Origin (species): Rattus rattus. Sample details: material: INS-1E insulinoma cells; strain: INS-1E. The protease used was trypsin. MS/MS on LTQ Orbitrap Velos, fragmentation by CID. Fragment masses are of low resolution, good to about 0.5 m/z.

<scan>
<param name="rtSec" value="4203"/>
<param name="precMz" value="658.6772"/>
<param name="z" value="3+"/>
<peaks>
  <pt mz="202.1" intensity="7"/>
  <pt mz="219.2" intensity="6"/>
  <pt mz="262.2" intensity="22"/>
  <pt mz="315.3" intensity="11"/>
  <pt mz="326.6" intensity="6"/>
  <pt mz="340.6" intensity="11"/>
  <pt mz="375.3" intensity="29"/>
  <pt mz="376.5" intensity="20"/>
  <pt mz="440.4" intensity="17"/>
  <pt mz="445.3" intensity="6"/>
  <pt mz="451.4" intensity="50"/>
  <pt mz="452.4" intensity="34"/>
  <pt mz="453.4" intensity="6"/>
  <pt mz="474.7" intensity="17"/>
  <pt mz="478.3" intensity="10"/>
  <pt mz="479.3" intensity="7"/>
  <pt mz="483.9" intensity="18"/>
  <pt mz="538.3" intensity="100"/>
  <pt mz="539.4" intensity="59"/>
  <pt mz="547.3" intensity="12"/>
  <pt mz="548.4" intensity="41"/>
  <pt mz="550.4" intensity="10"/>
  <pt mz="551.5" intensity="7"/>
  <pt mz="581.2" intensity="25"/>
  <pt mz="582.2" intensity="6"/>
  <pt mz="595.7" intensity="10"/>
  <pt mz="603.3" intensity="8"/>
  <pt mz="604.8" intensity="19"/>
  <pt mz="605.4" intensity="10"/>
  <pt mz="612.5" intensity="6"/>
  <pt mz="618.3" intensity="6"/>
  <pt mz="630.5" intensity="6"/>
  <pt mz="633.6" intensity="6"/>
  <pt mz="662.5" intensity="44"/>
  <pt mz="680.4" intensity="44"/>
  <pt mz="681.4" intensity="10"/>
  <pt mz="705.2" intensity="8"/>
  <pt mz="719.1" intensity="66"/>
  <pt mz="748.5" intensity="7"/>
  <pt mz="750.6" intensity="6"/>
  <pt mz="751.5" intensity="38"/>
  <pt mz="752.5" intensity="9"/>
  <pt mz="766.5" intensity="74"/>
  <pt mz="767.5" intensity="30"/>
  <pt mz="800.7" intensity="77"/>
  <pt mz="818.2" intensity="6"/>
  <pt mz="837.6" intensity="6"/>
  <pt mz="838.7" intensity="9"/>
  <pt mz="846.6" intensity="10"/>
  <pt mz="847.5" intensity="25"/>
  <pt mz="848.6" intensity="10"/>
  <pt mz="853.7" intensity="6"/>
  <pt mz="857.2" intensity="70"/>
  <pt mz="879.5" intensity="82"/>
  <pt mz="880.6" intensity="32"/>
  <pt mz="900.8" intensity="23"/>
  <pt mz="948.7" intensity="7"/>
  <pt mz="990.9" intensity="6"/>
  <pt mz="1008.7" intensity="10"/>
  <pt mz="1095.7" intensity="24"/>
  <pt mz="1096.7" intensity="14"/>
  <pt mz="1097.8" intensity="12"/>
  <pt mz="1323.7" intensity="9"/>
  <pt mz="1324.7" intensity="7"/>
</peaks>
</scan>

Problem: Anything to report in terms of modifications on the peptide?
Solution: Yes, the peptide is modified: an iTRAQ 8-plex tag on the N-terminus and oxidation on M1.

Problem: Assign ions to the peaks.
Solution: 262.2 is y_2 +SR | 375.3 is y_3 +L | 538.3 is y_4 +Y | 766.5 is y_6 +DI | 440.4 is y_7++ +L | 1008.7 is y_8 +E | 612.5 is y_10++ +QS | 581.2 is b_2 +[+304.2054]-M[+15.9949]E | 680.4 is b_3 +V | 751.5 is b_4 +A | 483.9 is b_6++ +QS | 604.8 is b_8++ +EL | 1323.7 is b_9 +D | 662.5 is b_9++ | 719.1 is b_10++ +I | 800.7 is b_11++ +Y | 857.2 is b_12++ +L | 900.8 is b_13++ +S | 633.6 is y_5-H2O | 748.5 is y_6-H2O | 948.7 is b_6-H2O | 548.4 is y_9++ or b_7++ | 879.5 is b_5 or y_7 | 1095.7 is y_9 or b_7 | 582.2 is b_2 isotope | 681.4 is b_3 isotope | 752.5 is b_4 isotope | 767.5 is y_6 isotope | 1324.7 is b_9 isotope

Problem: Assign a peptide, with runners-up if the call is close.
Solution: [+304.2054]-M[+15.9949]EVAQSELDIYLSR
Conf.: 0.99

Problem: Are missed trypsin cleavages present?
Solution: No, none.